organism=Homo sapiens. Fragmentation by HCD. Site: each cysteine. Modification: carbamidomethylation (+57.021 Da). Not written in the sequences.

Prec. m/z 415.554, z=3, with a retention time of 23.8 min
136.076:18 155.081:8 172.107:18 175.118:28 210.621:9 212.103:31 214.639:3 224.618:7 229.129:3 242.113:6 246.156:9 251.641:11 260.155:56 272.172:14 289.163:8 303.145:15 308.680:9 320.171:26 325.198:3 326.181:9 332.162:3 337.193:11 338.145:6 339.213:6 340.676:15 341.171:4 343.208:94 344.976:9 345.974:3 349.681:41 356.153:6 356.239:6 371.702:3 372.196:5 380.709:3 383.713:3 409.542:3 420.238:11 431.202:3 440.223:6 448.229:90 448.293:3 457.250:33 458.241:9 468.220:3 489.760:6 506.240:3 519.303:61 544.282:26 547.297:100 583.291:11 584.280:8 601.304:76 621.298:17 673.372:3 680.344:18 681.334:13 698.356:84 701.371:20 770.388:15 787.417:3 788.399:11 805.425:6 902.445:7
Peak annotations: 175.12 y1 | 246.16 y2 | 343.21 y3 | 172.11 y3^2 | 457.25 y4 | 229.13 y4^2 | 544.28 y5 | 601.30 y6 | 698.36 y7 | 349.68 y7^2 | 320.17 b2 | 448.23 b3 | 224.62 b3^2 | 547.30 b4 | 701.37 b6 | 788.40 b7 | 902.45 b8 | 325.20 y3-H2O | 326.18 y3-NH3 | 440.22 y4-NH3 | 583.29 y6-H2O | 584.28 y6-NH3 | 680.34 y7-H2O | 681.33 y7-NH3 | 340.68 y7-H2O^2 | 341.17 y7-NH3^2 | 303.15 b2-NH3 | 431.20 b3-NH3 | 770.39 b7-H2O | 420.24 a3 | 519.30 a4 | 673.37 a6 | 155.08 internal PG | 212.10 internal NP | 242.11 internal PGS | 356.15 internal PGSN | 136.08 Y immonium
First choice: YRQVPGSNPAR (99%)
Share of listed intensity explained: 81%
Bonds covered: 9 of 10
From protein: Melanoma-associated antigen 4 (MAGEA4, P43358)
Protein positions: 259-269
Measured neutral mass: 1243.640 Da
Residues the ladder does not order: Y1-R2